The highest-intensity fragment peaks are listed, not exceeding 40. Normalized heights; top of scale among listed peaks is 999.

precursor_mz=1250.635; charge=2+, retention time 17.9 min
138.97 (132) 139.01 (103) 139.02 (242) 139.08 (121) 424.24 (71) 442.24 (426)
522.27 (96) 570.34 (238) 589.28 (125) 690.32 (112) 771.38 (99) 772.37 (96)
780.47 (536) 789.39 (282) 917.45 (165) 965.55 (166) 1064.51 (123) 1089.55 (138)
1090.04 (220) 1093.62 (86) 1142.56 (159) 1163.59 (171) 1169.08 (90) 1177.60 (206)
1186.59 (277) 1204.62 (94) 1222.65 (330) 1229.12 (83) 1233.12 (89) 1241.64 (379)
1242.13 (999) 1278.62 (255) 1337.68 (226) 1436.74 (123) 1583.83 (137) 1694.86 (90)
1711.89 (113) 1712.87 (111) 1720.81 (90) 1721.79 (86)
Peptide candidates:
* KNNTMTVQFVDEQGQPIKHSAK (99%)
Theoretical neutral mass: 2499.2540 Da; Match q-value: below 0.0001; Protein match: Uncharacterized protein (Amuc_1569, B2ULK3); Residues: 116-137; Species: Akkermansia muciniphila; Observed mass: 2499.255 Da; Residues whose order the peaks leave open: N2-M5, G14-Q15, P16-I17, H19-A21
Labelled peaks: {"442.24": "y4", "570.34": "y5", "780.47": "y7", "965.55": "y9", "1093.62": "y10", "1222.65": "y11", "1337.68": "y12", "1436.74": "y13", "1583.83": "y14", "1711.89": "y15", "1186.59": "y21++", "589.28": "b5", "690.32": "b6", "789.39": "b7", "917.45": "b8", "1064.51": "b9", "1163.59": "b10", "1278.62": "b11", "1720.81": "b15", "1177.60": "b21++", "424.24": "y4-H2O", "1694.86": "y15-NH3", "771.38": "b7-H2O", "772.37": "b7-NH3", "1089.55": "b19-H2O++", "1090.04": "b19-NH3++", "1169.08": "b21-NH3++", "1241.64": "parent-H2O++", "1242.13": "parent-NH3++"}

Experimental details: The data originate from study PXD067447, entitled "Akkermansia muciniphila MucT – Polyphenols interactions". Sample from Akkermansia muciniphila ATCC BAA-835. Digestion was done with trypsin. Precursors were fragmented using HCD; instrument: Orbitrap Exploris 480.